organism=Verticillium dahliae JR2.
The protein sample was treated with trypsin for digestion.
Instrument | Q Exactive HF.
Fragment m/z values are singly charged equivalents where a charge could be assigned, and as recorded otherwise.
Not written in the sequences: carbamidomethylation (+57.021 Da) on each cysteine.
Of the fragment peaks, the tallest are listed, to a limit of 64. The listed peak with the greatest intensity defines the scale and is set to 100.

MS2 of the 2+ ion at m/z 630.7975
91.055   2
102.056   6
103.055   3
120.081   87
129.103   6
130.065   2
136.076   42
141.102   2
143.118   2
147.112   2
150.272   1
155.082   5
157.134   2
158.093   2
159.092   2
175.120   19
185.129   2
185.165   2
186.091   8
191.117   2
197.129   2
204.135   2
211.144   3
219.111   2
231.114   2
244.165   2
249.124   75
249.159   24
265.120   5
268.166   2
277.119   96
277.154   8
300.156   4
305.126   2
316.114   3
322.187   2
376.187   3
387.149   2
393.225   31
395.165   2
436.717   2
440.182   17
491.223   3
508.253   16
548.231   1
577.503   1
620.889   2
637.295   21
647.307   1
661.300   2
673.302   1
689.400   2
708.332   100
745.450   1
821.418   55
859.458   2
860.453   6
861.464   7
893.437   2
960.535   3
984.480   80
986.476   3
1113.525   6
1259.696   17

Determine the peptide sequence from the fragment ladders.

From precursor m/z 630.7975 and charge 2+, the neutral mass comes to 1259.580 Da.

y ladder as read from the C-terminus, with water plus a proton (19.018) as the base:
y1 175.120: +156.102 = R
y2 322.187: +147.067 = F
y3 393.225: +71.038 = A
y4 508.253: +115.028 = D
y5 637.295: +129.042 = E
y6 708.332: +71.037 = A
y7 821.418: +113.086 = L/I
y8 984.480: +163.062 = Y
y9 1113.525: +129.045 = E
From the last y ion to the whole peptide (MH+): 147.06 = F

Reading the b ions from the N-terminus, with a proton (1.007) as the start:
b2 277.119: +276.112 = a gap that fits E + F (order open)
b3 440.182: +163.063 = Y

FEYIAEDAFR, calculated mass 1259.582 Da, is the peptide that was matched. Note that the steps do not separate L from I.

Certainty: 99%
Fragment ions: 102.06 -> imm E, 120.08 -> imm F, 136.08 -> imm Y, 157.13 -> int(IA-CO), 158.09 -> y1-NH3, 175.12 -> y1, 185.13 -> int(IA), 191.12 -> int(AF-CO), 219.11 -> int(AF), 249.12 -> a2, 249.16 -> int(YI-CO), 277.12 -> b2, 277.15 -> int(YI), 316.11 -> int(AED), 322.19 -> y2, 387.15 -> int(AEDA), 393.23 -> y3, 440.18 -> b3, 491.22 -> y4-NH3, 508.25 -> y4, 637.30 -> y5, 708.33 -> y6, 821.42 -> y7, 984.48 -> y8, 1113.53 -> y9